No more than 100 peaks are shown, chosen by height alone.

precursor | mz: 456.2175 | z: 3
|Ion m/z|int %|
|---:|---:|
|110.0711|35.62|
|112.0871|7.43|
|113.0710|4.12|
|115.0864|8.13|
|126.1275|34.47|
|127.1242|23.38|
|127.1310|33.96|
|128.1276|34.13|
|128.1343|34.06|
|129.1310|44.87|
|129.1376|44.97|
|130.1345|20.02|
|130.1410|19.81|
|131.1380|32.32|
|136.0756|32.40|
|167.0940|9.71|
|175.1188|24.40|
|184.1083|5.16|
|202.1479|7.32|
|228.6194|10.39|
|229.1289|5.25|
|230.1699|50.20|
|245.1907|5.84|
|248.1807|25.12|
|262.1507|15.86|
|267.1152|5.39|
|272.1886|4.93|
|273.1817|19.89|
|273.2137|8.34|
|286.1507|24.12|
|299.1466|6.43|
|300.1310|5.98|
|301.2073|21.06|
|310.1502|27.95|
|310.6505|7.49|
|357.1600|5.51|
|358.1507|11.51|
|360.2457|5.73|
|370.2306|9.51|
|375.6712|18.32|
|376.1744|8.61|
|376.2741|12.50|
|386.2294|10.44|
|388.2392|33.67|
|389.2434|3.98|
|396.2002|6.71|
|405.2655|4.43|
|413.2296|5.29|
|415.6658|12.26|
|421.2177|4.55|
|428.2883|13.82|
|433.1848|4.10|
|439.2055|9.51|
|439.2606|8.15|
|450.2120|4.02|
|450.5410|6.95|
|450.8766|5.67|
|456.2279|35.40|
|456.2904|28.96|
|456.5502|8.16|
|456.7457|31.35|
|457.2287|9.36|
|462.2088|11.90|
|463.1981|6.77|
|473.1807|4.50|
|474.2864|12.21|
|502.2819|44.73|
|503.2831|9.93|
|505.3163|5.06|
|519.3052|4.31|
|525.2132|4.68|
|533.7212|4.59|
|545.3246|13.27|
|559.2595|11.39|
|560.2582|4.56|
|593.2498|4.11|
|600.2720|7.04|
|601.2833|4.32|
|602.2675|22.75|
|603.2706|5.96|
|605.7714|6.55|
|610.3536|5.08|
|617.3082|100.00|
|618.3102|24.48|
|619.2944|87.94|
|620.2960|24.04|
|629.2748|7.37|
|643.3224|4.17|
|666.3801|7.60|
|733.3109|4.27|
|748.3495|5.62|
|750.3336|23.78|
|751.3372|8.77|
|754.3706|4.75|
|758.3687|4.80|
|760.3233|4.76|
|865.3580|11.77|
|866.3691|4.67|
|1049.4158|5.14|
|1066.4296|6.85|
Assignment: [TMT6plex]-ASNDMYH[Carbamidomethyl]SR
Chance of being right: 90%
Other possibilities: none found
Formula: C53[13C]4H88N17[15N]O19S
Error: +0.6 ppm
Cleavages seen: 8 of 8
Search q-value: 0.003
Protein: Cystatin-C (CST3, P01034)
Location: 63-71
Species: Homo sapiens
Observed mass: 1365.631 Da
Order not fixed by the main ion series: none
Peak assignments: imm H 110.07; imm R-NH3 112.09; reporter 126.13; reporter 127.12; reporter 127.13; reporter 128.13; reporter 128.13; reporter 129.13; reporter 129.14; reporter 130.13; reporter 130.14; reporter 131.14; imm Y 136.08; y1 175.12; y3++ 228.62; tag ion 230.17; y2 262.15; a1 273.21; b1 301.21; y4++ 310.15; y4++ 13C 310.65; internal YH[Carbamidomethyl] 358.15; a2 360.25; b2-H2O 370.23; y5++ 375.67; y5++ 13C 376.17; b2 388.24; b2 13C 389.24; y6++ 433.18; y3-NH3 439.21; precursor-H2O+++ 450.21; precursor-NH3+++ 450.54; precursor-NH3+++ 13C 450.88; a3 474.29; b3 502.28; b3 13C 503.28; y8-NH3++ 525.21; y8++ 533.72; y4-H2O 601.28; y4-NH3 602.27; y4-NH3 13C 603.27; b4 617.31; b4 13C 618.31; y4 619.29; y4 13C 620.30; y5-NH3 733.31; b5 748.35; y5 750.33; y5 13C 751.34; y6 865.36; y6 13C 866.37; y8-NH3 1049.42; y8 1066.43

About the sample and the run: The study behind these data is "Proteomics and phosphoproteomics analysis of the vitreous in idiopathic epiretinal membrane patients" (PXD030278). Sample from Homo sapiens. The study characterizes the vitreous proteome and phosphoproteome of patients with idiopathic epiretinal membrane, compared with patients with idiopathic macular hole as controls, to find fibrosis-related biomarkers and therapeutic targets. Samples were TMT-labelled and pooled, with parallel reaction monitoring used for verification. The sample: material: vitreous humor. Proteolysis was carried out with trypsin. The peptide ions were fragmented by HCD; the mass spectrometer was Orbitrap Exploris 480.